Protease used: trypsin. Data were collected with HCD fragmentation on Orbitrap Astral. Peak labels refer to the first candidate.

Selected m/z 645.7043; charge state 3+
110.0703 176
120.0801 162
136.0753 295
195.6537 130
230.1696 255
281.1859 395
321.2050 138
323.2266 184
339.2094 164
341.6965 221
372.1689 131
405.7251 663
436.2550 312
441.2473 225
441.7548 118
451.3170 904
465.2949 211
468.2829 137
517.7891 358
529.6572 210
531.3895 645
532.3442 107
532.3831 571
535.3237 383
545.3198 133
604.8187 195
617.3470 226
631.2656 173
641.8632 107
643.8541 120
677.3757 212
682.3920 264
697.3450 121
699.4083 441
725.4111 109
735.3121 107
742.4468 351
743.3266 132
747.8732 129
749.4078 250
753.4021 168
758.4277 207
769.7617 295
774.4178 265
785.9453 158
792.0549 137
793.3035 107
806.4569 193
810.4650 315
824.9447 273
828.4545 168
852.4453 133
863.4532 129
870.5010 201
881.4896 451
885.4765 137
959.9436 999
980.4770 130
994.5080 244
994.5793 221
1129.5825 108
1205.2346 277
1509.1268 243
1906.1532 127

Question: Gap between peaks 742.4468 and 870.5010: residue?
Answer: Difference 128.0542, in line with glutamine (Q) (residue mass 128.0586).

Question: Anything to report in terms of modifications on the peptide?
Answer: Yes, this peptide carries a TMTpro tag on the N-terminus and a TMTpro tag on K11.

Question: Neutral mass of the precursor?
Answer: 1934.091 Da, i.e. (m/z − 1.00728) × 3.

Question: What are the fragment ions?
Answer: y1 (451.3170); y3 (742.4468); y4 (870.5010); b1 (436.2550); b2 (535.3237); b3 (682.3920); b5 (881.4896); b6 (994.5793); y3-NH3 (725.4111); imm F (120.0801); imm Y (136.0753)

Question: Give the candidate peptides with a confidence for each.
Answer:
- [+304.2071]-MVFQALAQYQK[+304.2071] [very strong]

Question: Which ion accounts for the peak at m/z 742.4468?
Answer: The peak at m/z 742.4468 is assigned to y3, which represents the last 3 residues (YQK), charge 1+.

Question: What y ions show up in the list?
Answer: y1, y3 and y4.

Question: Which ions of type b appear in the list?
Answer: b1, b2, b3, b5 and b6.